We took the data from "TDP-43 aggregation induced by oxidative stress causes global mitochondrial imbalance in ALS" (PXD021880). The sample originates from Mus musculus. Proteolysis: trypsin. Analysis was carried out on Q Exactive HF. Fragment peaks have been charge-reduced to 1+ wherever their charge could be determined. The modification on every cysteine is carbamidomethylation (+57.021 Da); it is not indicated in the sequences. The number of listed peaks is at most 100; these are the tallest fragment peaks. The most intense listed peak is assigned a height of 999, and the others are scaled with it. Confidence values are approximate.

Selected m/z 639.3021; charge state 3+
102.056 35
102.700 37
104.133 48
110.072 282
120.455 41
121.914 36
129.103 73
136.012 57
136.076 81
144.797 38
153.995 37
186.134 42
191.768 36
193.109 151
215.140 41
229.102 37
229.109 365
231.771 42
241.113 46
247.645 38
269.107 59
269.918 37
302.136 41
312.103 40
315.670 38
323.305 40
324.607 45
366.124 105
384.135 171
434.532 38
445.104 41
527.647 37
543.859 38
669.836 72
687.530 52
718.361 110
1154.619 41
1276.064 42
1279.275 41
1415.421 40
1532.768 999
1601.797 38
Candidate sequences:
1. HMDPPPAPMQDRSPSPR	90%
Modifications: none
Formula: C80H126N26O25S2
Monoisotopic mass: 1914.8829 Da
Precursor mass error: +0.8 ppm
Bonds covered: 4 of 16
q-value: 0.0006
Source protein: Microtubule-associated protein 1B (Map1b, P14873)
Organism: Mus musculus
Precursor neutral mass: 1914.884 Da
Matched peaks: y14+ = 1532.768 | immonium H = 110.072 | b3+ = 384.135 | y13++ = 718.361 | b3-H2O+ = 366.124 | y12++ = 669.836 | b2+ = 269.107 | a2+ = 241.113 | int PM = 229.102